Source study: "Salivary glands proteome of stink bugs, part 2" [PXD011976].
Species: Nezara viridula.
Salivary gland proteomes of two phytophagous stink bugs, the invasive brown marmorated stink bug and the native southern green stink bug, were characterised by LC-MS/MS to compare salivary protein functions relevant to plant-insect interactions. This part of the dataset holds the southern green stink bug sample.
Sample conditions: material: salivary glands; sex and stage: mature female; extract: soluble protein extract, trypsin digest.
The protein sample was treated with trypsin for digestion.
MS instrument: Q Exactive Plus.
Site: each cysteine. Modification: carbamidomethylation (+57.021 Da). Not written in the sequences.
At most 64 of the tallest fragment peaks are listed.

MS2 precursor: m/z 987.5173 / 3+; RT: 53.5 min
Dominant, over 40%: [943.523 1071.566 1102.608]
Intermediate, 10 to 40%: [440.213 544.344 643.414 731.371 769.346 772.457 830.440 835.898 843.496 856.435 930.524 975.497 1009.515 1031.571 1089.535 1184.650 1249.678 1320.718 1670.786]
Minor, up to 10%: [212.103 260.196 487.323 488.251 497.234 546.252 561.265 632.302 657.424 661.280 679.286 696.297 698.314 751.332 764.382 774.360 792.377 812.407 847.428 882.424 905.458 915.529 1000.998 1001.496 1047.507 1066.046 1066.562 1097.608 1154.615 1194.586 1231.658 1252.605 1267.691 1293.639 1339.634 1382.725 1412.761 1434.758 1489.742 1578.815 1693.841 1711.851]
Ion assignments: 260.196 is y2+ +LK; 487.323 is y4+ +NL; 544.344 is y5+ +G; 643.414 is y6+ +V; 772.457 is y7+ +E; 843.496 is y8+ +A; 930.524 is y9+ +S; 1031.571 is y10+ +T; 1102.608 is y11+ +A; 1249.678 is y12+ +F; 1320.718 is y13+ +A; 1434.758 is y14+ +N; 1578.815 is y16+ +GS; 1693.841 is y17+ +D; 847.428 is y17++; 1009.515 is y21++; 1066.046 is y22++ +L; 561.265 is b5+; 632.302 is b6+ +A; 731.371 is b7+ +V; 830.440 is b8+ +V; 943.523 is b9+ +L; 1097.608 is b11+ +PG; 1154.615 is b12+ +G; 1267.691 is b13+ +L; 1382.725 is b14+ +D; 1711.851 is b18+; 856.435 is b18++; 1231.658 is y12-H2O+; 1000.998 is y21-NH3++; 812.407 is b17-NH3++; 915.529 is a9+; 212.103 is internal PGG; 440.213 is internal PGGLD; 497.234 is internal PGGLDG; 546.252 is internal PYDAV; 1001.496 is y21-NH3++ isotope
ID: KGPYDAVVLPGGLDGSNAFATSAEVGNLLK
ID confidence: 99%
Modified residues: none; Molecular formula: C132H210N34O43; Calculated mass: 2959.5291 Da; Precursor error: +0.3 ppm; Share of listed intensity explained: 67%; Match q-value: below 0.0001; Protein match: DJ-1/PfpI domain-containing protein (NEZAVI_LOCUS14372, A0A9P0HQR9); Taxon: Nezara viridula; Residues the ladder does not order: K1-D5, P10-G11, G15-S16, N27-L28, L29-K30